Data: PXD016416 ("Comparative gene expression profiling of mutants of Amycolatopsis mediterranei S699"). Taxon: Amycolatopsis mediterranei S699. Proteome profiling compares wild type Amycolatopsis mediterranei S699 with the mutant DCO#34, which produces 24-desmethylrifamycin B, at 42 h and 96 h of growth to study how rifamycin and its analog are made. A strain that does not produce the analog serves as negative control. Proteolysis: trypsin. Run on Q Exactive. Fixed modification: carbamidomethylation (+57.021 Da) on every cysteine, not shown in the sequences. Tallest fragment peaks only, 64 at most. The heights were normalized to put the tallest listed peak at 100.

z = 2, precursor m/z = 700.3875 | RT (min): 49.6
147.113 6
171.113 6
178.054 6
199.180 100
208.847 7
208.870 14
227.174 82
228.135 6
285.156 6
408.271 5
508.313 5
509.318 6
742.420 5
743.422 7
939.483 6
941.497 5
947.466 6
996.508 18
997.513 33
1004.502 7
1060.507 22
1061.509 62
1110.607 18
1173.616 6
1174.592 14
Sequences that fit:
* LLIGGGM[Oxidation]AYTFLK (prob. 90%)
Precursor mass error: +1.7 ppm
Matched intensity: 57%
Neutral mass: 1398.760 Da
Residues the ladder does not order: G4-M7, A8-Y9, T10-L12
Fragment ions: 147.113 = y1, 508.313 = y4, 742.420 = y6, 1060.507 = y10, 1173.616 = y11, 227.174 = b2, 996.508 = y10-CH4SO, 199.180 = a2, 171.113 = internal IG, 228.135 = internal IGG, 285.156 = internal IGGG